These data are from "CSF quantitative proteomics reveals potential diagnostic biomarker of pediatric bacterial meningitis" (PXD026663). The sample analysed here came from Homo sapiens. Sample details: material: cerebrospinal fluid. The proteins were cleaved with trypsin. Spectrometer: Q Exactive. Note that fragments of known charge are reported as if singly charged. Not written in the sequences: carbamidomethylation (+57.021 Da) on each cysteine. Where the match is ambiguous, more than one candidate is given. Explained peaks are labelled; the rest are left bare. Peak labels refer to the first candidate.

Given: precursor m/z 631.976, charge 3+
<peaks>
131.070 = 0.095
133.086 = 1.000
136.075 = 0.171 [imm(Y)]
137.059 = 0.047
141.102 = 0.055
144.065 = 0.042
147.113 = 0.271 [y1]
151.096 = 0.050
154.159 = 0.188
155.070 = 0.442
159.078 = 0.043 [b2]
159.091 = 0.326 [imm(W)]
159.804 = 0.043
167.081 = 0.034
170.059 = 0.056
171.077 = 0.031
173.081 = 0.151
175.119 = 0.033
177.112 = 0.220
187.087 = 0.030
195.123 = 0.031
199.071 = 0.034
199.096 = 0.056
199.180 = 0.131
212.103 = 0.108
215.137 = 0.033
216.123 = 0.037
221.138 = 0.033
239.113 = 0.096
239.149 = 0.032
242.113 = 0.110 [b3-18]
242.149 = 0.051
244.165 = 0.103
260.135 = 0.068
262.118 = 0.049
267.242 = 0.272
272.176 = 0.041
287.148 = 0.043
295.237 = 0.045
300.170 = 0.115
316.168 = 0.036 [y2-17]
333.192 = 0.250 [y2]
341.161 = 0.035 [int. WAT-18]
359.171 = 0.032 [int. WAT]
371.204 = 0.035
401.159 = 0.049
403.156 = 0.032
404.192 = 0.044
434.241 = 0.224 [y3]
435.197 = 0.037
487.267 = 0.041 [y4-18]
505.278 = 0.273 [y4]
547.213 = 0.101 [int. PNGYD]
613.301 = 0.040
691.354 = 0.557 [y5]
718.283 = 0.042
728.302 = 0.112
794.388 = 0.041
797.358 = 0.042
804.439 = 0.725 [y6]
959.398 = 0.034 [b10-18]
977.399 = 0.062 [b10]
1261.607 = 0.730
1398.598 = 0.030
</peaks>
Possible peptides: {"ASTPNGYDNGIIWATWK": "near certain"}
Modifications: none | Monoisotopic mass: 1892.9057 Da | Explained intensity: 39% | Bond coverage: 8 of 16 | Organism: Homo sapiens | Neutral mass: 1892.906 Da | Order not shown by the fragments: A1-S2, T3-G10